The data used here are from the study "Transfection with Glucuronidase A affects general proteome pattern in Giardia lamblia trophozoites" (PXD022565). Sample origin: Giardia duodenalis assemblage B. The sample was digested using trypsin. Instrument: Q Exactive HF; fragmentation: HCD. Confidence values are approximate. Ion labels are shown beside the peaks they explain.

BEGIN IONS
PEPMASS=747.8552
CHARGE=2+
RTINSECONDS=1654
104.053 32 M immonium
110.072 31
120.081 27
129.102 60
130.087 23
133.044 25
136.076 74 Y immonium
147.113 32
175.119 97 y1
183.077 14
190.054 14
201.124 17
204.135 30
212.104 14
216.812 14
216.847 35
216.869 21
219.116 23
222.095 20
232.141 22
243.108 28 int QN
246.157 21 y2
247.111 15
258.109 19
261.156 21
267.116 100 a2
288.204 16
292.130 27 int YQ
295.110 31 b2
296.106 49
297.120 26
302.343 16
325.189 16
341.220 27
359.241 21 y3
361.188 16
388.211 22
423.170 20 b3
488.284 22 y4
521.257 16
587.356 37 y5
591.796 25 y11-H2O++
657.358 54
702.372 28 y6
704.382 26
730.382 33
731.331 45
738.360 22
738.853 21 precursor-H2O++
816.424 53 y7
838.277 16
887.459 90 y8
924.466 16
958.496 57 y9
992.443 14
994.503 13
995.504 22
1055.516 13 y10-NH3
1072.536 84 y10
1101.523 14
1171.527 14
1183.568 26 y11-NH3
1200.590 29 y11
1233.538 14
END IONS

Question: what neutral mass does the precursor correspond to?
1493.696 Da, which is the difference m/z − 1.00728 multiplied by 2.

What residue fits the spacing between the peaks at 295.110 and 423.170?
Here the gap is 128.060, a match for glutamine (Q) with its residue mass of 128.059.

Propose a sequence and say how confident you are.
MYQNAANDVELAR
Assignment confidence: very high, 99%

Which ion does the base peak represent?
That's a2 at m/z 267.116, in other words the first 2 residues (MY), charge 1+, minus CO.